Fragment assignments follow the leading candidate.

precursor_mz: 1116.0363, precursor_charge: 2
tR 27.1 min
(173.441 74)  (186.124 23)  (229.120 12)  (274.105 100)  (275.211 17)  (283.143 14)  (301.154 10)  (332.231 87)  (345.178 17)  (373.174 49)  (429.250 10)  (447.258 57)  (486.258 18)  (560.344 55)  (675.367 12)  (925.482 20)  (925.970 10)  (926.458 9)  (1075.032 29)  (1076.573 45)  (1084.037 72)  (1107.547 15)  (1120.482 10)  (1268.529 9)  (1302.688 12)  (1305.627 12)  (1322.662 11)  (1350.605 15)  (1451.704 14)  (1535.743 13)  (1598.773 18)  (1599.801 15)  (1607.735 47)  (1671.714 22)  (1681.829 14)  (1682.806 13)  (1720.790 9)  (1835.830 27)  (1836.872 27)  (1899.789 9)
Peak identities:
* 186.124 = internal-GK
* 229.120 = internal-EV
* 274.105 = b3
* 275.211 = y2
* 301.154 = internal-DGK
* 332.231 = y3
* 345.178 = a4
* 373.174 = b4
* 429.250 = y4-H2O
* 447.258 = y4
* 486.258 = b5
* 560.344 = y5
* 675.367 = y6
* 1084.037 = parent-CH4SO++
* 1305.627 = y11-NH3
* 1322.662 = y11
* 1451.704 = y12
* 1598.773 = y13
* 1607.735 = b14-CH4SO
* 1671.714 = b14
* 1681.829 = y14-CH4SO
Peptide call: SGEVLM[+15.9949]FENTRFEDLDGKK
Conf.: 99%
Other possibilities: none found
Mods: oxidation on M6
Calculated monoisotopic mass: 2230.0576 Da
Mass error: +0.2 ppm
Share of listed intensity explained: 64%
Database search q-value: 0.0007
From protein: Phosphoglycerate kinase (pgk, Q8RFN7)
Location: 108-126
Observed mass: 2230.058 Da
Residues whose order the peaks leave open: S1-E3, N9-E13

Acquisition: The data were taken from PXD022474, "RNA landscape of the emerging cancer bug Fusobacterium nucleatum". Sample origin: Fusobacterium nucleatum subsp. nucleatum ATCC 23726. The sample: strain: ATCC 23726. Cleaved with trypsin. Data were collected with HCD fragmentation on Orbitrap Fusion.